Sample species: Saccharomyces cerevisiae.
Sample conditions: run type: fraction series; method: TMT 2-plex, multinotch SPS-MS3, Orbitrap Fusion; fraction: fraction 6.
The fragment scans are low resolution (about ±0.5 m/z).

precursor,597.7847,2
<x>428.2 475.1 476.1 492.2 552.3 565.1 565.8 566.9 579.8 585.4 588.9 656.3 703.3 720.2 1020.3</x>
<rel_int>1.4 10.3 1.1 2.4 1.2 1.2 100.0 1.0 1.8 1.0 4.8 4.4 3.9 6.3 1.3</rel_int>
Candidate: unknown
Measured neutral mass: 1193.555 Da